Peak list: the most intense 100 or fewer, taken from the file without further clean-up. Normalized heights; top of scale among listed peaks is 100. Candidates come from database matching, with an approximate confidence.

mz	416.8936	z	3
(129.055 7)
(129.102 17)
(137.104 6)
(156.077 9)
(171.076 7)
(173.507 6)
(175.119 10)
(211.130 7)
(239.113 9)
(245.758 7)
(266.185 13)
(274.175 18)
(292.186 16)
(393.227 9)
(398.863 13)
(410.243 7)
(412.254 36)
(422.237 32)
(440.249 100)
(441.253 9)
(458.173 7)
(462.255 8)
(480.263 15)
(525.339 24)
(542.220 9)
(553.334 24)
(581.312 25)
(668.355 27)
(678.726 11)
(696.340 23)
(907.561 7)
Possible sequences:
  R(+10)VSSLDTSTHK(+8) | 0.99
Molecular formula: C38[13C]12H87N11[15N]6O19 | Monoisotopic mass: 1247.6589 Da | Mass error: +0.1 ppm | Share of listed intensity explained: 75% | Bonds covered: 7 of 10
Matched peaks: internal TH (239.113) | b2 (266.185) | y2-H2O (274.175) | y2 (292.186) | y3 (393.227) | a4 (412.254) | b4-H2O (422.237) | b4 (440.249) | b4 iso1 (441.253) | y4-H2O (462.255) | y4 (480.263) | a5 (525.339) | b5 (553.334) | y5 (581.312) | b6 (668.355) | y6 (696.340)

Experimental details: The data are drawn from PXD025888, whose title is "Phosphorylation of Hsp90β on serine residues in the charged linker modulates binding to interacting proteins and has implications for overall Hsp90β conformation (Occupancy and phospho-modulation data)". Species sampled: Homo sapiens. MS instrument: Orbitrap Fusion.